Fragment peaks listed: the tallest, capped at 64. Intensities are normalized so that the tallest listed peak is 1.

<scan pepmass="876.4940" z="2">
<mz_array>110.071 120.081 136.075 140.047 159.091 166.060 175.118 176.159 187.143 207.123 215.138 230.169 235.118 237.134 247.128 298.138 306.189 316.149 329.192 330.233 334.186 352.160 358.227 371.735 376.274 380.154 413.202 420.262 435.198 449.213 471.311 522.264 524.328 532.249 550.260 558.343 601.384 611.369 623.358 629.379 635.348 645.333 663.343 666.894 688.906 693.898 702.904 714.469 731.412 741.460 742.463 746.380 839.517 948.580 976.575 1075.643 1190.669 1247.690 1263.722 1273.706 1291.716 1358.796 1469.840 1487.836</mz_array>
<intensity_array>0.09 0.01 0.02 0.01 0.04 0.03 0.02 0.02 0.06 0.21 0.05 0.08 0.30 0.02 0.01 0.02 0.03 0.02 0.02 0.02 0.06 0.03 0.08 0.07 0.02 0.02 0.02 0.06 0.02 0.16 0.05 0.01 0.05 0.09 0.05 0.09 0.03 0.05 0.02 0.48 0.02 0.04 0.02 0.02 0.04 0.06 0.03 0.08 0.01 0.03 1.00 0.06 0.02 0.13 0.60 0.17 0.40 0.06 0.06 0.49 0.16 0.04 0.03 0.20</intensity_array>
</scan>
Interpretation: [TMT6plex]-QLSAIPHVDTITID
Confidence in the match: high, 99%
Lower-ranked matches: none close
Elemental formula: C75[13C]4H131N18[15N]O25 | Calculated monoisotopic mass: 1750.9668 Da | Intensity explained: 85% | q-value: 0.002 | Observed mass: 1750.973 Da | Termini: one end was not made by the enzyme | Residues whose order the peaks leave open: I13-D14
Explained peaks: {"247.128": "y2 +ID", "358.227": "b1 +[TMT6plex]-Q", "471.311": "b2 +L", "558.343": "b3 +S", "629.379": "b4 +A", "742.463": "b5 +I", "839.517": "b6 +P", "976.575": "b7 +H", "1075.643": "b8 +V", "1190.669": "b9 +D", "1291.716": "b10 +T", "702.904": "b11^2 +I", "611.369": "b4-H2O", "1273.706": "b10-H2O", "693.898": "b11-H2O^2", "1487.836": "b12-H2O", "330.233": "a1", "601.384": "a4", "714.469": "a5", "948.580": "a7", "1263.722": "a10", "187.143": "internal-TI-CO", "207.123": "internal-PH-CO", "215.138": "internal-TI", "235.118": "internal-PH", "237.134": "internal-HV", "298.138": "internal-VDT-H2O", "316.149": "internal-VDT", "334.186": "internal-PHV", "352.160": "internal-HVD", "449.213": "internal-PHVD", "550.260": "internal-PHVDT", "663.343": "internal-PHVDTI", "110.071": "immonium H", "230.169": "whole tag"}

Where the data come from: The sample under study is from Nematostella vectensis. Recorded for this sample: material: decellularized mesoglea (extracellular matrix). The peptides come from proteins digested with trypsin. Tandem mass spectra were obtained on Q Exactive.